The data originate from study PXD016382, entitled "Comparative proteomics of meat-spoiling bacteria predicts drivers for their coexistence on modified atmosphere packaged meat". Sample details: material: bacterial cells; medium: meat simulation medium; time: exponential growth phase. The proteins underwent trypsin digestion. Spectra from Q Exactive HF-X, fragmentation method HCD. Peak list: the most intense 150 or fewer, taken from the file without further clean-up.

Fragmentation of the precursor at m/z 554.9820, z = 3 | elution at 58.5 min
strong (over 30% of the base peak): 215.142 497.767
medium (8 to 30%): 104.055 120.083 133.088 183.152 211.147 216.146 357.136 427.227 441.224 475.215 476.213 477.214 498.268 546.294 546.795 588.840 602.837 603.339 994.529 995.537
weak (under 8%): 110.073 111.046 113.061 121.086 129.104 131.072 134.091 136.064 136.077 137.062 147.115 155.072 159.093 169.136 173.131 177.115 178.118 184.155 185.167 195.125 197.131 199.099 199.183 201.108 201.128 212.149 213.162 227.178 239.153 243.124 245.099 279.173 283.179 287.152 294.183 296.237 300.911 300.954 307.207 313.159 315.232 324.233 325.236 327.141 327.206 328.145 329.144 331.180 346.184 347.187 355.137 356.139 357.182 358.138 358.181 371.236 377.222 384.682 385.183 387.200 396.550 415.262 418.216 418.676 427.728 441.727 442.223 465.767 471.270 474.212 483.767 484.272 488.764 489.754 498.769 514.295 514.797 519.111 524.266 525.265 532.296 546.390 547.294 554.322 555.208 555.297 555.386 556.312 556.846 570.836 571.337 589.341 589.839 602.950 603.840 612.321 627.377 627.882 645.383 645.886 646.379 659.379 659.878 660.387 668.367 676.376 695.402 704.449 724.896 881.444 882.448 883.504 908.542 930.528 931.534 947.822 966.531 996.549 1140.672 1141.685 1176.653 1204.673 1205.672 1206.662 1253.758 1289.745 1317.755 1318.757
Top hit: TERHPM[Oxidation]ILPIIMPV (99%)
Elemental formula: C75H127N19O19S2
Bond coverage: 9 of 13
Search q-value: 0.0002
Precursor neutral mass: 1661.924 Da
Order not fixed by the main ion series: T1-R3, P5-M6, P13-V14
Interpreted peaks: 104.055: M immonium; 110.073: H immonium; 183.152: int LP-CO; 184.155: int LP-CO 13C; 197.131: y2-H2O; 199.183: int IL-CO; 211.147: int LP; 212.149: int LP 13C; 215.142: y2; 216.146: y2 13C; 227.178: int IL; 245.099: int PM[Oxidation]; 324.233: int ILP; 325.236: int ILP 13C; 346.184: y3; 347.187: y3 13C; 384.682: b6^2+; 385.183: b6^2+ 13C; 387.200: b3; 441.224: b7^2+; 441.727: b7^2+ 13C; 471.270: int PM[Oxidation]IL; 488.764: b8-H2O^2+; 497.767: b8^2+; 498.268: b8^2+ 13C; 498.769: b8^2+ 13C2; 524.266: b4; 525.265: b4 13C; 546.294: b9^2+; 546.795: b9^2+ 13C; 547.294: b9^2+ 13C2; 602.837: b10^2+; 603.339: b10^2+ 13C; 603.840: b10^2+ 13C2; 659.379: b11^2+; 659.878: b11^2+ 13C; 724.896: b12^2+; 881.444: b7; 882.448: b7 13C; 930.528: b8-CH4SO; 931.534: b8-CH4SO 13C; 966.531: a8; 994.529: b8; 995.537: b8 13C; 996.549: b8 13C2; 1140.672: b10-CH4SO; 1141.685: b10-CH4SO 13C; 1204.673: b10; 1205.672: b10 13C; 1253.758: b11-CH4SO; 1317.755: b11; 1318.757: b11 13C